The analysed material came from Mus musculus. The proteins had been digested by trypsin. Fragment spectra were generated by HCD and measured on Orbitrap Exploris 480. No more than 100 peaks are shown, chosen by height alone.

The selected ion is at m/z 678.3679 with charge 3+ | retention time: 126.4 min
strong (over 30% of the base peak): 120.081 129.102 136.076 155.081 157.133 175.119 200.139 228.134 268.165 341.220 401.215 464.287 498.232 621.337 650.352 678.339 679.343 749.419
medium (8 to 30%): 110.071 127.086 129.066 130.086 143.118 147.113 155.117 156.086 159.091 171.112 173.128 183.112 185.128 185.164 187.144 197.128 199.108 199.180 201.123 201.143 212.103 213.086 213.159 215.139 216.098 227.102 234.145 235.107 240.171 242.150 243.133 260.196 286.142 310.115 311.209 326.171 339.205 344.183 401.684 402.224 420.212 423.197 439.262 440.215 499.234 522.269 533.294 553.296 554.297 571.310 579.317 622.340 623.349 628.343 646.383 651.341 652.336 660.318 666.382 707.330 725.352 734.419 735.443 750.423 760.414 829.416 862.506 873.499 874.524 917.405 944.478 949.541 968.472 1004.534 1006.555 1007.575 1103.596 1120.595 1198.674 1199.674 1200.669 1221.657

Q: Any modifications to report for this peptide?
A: Yes, modified as follows: deamidation on N15.

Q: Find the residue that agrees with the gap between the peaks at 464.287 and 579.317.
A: The spacing comes out at 115.030. That corresponds to asparagine (N) with deamidation, residue mass 115.027.

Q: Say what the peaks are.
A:
y1	147.113
y2	260.196
y4	464.287
y5	579.317
y6	650.352
y7	749.419
y8	862.506
y9	949.541
y10	1006.555
y11	1120.595
y12	1221.657
b2	228.134
b3	341.220
b5	571.310
y1-H2O	129.102
y1-NH3	130.086
b5-H2O	553.296
b6-H2O	666.382
a2	200.139
internal-VAN(deam)	286.142
internal-IET-H2O	326.171
internal-IET	344.183
Imm-F	120.081
a2 isotope	201.143
b5-H2O isotope	554.297
y7 isotope	750.423

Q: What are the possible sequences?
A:
  NLIETIQTNGSLVAN(deam)GFLK	confident, 99%

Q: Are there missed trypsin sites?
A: The peptide contains none.

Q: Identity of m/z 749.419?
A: The signal at m/z 749.419 is annotated y7: the last 7 residues (VANGFLK), charge 1+.

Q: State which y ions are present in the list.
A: y1, y2, y4, y5, y6, y7, y8, y9, y10, y11 and y12.